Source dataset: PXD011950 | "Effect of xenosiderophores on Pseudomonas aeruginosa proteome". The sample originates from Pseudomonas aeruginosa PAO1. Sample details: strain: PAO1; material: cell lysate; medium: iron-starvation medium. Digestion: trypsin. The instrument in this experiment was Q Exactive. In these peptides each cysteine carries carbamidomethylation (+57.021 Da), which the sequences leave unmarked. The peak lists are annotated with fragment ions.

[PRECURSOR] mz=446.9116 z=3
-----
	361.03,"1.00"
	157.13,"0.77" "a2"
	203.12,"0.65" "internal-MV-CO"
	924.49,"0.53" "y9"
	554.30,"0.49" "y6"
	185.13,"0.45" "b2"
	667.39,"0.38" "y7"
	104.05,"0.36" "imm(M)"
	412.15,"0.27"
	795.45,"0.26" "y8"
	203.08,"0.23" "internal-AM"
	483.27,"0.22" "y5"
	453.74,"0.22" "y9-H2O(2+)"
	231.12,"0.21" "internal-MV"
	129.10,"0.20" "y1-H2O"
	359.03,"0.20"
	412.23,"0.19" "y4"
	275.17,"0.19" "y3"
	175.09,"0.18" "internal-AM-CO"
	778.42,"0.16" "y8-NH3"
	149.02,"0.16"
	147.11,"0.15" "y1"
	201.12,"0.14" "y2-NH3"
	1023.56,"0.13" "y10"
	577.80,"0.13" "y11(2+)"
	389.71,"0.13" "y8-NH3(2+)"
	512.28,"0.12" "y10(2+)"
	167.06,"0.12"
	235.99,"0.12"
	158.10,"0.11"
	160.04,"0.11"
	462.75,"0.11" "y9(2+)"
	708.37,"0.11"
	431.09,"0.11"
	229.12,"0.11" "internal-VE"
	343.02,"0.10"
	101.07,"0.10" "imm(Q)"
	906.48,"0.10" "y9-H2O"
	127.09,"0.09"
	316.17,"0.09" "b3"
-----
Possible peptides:
1. LAMVEQLAAHGAK (very high, 99%)
PTMs: none
Precursor error: +0.3 ppm
Bonds covered: 10 of 12
Taxon: Pseudomonas aeruginosa
Measured neutral mass: 1337.713 Da
Residues whose order the peaks leave open: L1-A2, G11-A12